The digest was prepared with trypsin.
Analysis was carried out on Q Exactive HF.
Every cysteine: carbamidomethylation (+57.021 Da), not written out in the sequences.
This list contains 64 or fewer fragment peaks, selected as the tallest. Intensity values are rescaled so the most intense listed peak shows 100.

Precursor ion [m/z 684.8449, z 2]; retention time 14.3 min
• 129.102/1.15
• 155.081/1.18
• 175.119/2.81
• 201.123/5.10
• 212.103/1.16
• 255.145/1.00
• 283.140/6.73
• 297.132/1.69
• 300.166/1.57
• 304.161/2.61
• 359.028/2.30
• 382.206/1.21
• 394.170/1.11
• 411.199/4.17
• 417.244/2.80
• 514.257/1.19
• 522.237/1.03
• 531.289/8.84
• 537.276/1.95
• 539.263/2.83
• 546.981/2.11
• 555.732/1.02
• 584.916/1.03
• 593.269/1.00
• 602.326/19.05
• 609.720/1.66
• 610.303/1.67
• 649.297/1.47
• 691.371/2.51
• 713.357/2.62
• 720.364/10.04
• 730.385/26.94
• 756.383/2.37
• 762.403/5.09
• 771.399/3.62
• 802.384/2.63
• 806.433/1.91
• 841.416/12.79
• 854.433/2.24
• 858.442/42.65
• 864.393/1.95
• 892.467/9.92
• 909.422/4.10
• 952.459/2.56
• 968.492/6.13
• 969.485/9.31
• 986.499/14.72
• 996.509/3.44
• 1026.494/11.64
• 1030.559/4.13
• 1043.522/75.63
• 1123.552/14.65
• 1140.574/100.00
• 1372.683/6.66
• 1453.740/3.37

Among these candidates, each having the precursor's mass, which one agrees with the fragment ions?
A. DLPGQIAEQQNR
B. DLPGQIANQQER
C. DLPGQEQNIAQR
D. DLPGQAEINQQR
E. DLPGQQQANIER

Answer: E
Tally of matched b and y ions: 6 for A, 6 for B, 5 for C, 5 for D and 10 for E.

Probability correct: 99%
Ions assigned: 1140.574 = y10, 1043.522 = y9, 858.442 = y7, 730.385 = y6, 602.326 = y5, 986.499 = y8, 1123.552 = y10-NH3, 841.416 = y7-NH3, 1026.494 = y9-NH3, 531.289 = y4, 283.140 = int PGQ, 968.492 = y8-H2O, 201.123 = a2, 411.199 = int PGQQ, 175.119 = y1, 417.244 = y3, 713.357 = y6-NH3, 304.161 = y2, 514.257 = y4-NH3, 155.081 = int PG